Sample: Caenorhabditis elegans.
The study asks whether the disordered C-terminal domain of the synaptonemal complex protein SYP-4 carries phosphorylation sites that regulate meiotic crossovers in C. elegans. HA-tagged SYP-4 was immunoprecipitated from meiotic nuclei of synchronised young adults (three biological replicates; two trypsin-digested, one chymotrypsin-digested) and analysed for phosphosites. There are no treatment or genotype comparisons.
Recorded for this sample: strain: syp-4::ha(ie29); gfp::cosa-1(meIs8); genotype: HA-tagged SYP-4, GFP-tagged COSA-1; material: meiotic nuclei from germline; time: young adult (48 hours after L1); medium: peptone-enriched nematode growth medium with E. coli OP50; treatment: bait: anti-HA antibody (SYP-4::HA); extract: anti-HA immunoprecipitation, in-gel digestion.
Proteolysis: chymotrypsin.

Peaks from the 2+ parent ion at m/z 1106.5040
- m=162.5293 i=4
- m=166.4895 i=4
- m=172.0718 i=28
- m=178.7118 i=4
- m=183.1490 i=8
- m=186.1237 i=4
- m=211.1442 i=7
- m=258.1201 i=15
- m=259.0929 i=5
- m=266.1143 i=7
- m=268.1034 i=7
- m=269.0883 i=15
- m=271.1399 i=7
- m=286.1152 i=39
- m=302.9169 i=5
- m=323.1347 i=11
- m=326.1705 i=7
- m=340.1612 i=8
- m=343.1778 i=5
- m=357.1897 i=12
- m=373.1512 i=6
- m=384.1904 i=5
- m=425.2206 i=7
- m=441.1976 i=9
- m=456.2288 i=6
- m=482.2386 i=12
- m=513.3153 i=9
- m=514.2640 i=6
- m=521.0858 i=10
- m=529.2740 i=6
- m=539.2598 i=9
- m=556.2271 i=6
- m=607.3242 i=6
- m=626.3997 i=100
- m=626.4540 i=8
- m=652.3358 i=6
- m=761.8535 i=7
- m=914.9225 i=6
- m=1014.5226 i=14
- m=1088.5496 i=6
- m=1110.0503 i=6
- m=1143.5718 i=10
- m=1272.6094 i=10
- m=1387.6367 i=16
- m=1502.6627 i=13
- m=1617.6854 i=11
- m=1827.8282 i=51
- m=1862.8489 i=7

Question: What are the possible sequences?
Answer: GNNVPLDDDEEGSEDPLRQL
Match confidence: 99%

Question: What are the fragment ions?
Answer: 172.0718 -> b2, 183.1490 -> internal PL-28, 211.1442 -> internal PL, 258.1201 -> a3, 259.0929 -> internal EE, 268.1034 -> b3-18, 269.0883 -> b3-17, 286.1152 -> b3, 326.1705 -> internal PLD, 441.1976 -> internal PLDD, 482.2386 -> b5, 556.2271 -> internal PLDDD, 626.3997 -> y5, 1014.5226 -> y9, 1143.5718 -> y10, 1272.6094 -> y11, 1387.6367 -> y12, 1502.6627 -> y13, 1617.6854 -> y14, 1827.8282 -> y16

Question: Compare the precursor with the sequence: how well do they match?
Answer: The theoretical m/z is 1106.5037, which gives an error of +0.3 ppm.

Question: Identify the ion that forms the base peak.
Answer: That's y5 at m/z 626.3997, in other words the last 5 residues (PLRQL), charge 1+.